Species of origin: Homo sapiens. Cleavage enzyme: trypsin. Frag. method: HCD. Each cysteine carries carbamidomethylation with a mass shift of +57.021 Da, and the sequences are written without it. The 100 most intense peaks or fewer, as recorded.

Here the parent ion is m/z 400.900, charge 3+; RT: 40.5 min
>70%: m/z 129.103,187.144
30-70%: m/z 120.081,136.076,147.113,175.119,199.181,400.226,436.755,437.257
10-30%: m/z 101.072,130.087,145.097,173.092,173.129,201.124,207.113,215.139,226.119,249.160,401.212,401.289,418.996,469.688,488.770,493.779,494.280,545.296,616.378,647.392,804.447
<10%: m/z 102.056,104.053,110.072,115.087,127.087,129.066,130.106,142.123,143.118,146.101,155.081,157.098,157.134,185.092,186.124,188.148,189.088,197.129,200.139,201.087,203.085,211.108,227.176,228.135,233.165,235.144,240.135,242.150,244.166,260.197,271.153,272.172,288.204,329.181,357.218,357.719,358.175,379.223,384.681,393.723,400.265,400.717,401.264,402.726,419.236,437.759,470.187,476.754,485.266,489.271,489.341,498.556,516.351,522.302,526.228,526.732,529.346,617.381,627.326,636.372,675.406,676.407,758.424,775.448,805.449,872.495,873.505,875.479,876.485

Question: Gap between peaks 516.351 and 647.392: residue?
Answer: The spacing comes out at 131.041. That corresponds to methionine (M), residue mass 131.040.

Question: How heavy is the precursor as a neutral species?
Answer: Neutral mass = 3 × (m/z − 1.00728) = 1199.678 Da.

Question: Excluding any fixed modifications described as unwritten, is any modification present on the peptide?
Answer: No, there is none to report.

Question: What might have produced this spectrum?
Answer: TLNPQMLQKK
How sure: good, 90%
Other candidates: -

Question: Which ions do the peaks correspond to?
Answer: 147.113 y1+; 516.351 y4+; 647.392 y5+; 775.448 y6+; 872.495 y7+; 436.755 y7++; 493.779 y8++; 215.139 b2+; 329.181 b3+; 129.103 y1-H2O+; 130.087 y1-NH3+; 758.424 y6-NH3+; 485.266 y8-NH3++; 197.129 b2-H2O+; 187.144 a2+; 101.072 Q immonium; 104.053 M immonium; 130.106 y1-H2O+ iso1; 188.148 a2+ iso1; 437.257 y7++ iso1; 437.759 y7++ iso2; 494.280 y8++ iso1